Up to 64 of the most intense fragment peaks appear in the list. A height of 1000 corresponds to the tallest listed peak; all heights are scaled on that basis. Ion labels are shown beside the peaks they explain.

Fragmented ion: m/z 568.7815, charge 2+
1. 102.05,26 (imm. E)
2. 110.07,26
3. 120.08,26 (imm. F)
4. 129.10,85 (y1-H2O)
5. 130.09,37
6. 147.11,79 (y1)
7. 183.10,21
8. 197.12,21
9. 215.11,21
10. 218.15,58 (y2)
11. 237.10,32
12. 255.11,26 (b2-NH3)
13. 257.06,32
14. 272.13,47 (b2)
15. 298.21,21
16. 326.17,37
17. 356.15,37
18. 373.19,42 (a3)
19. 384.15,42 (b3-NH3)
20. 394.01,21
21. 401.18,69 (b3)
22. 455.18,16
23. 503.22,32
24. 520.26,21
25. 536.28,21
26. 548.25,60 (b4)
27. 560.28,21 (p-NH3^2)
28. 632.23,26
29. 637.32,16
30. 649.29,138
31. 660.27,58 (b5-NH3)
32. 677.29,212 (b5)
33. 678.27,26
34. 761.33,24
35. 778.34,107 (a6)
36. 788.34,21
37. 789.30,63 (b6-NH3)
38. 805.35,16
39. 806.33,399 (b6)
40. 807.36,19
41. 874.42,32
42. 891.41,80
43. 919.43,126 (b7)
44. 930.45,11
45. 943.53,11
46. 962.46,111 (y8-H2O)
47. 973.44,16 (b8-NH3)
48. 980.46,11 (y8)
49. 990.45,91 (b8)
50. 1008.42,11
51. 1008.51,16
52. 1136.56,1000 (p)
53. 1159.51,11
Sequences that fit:
* RDEFEELAK (99%)
Elemental formula: C49H77N13O18 | Theoretical neutral mass: 1135.5510 Da | Intensity explained: 76% | Bond coverage: 8 of 8 | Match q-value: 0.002 | Precursor neutral mass: 1135.548 Da | Residues whose order the peaks leave open: none

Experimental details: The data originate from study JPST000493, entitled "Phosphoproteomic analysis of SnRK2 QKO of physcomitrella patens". Sample conditions: organism: Physcomitrella patens. The peptides come from proteins digested with trypsin. Acquired on TripleTOF 5600.